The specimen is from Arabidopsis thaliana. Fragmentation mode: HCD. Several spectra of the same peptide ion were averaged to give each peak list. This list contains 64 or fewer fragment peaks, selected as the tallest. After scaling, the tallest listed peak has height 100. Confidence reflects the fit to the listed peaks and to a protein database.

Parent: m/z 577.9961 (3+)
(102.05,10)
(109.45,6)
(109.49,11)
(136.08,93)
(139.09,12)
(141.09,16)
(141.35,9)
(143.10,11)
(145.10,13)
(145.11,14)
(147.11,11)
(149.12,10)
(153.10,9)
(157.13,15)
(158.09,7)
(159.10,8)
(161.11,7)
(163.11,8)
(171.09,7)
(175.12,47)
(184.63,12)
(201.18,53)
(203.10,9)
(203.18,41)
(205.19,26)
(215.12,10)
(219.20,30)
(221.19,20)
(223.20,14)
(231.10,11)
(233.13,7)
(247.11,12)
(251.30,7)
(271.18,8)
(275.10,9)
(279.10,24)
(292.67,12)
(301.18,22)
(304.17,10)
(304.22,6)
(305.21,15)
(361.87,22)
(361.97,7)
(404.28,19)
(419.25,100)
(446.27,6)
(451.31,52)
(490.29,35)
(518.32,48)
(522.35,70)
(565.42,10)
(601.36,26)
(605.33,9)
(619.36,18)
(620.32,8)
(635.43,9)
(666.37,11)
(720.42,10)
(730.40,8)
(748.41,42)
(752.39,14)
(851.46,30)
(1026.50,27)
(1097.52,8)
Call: [+304.2054]-NVTEYDAIAK[+304.2054]
Probability: 99%
Other contenders: -
Modifications: an iTRAQ 8-plex tag on the N-terminus and an iTRAQ 8-plex tag on K10; Molecular formula: C63[13C]14H126N18[15N]2O24; Residues whose order the peaks leave open: Y5-D6
Peaks accounted for: y1 = 451.31; y2 = 522.35; y3 = 635.43; b1 = 419.25; b2 = 518.32; b3 = 619.36; b4 = 748.41; b6 = 1026.50; b7 = 1097.52; b3-H2O = 601.36; b4-H2O = 730.40; a4 = 720.42; E immonium = 102.05; Y immonium = 136.08; whole tag = 305.21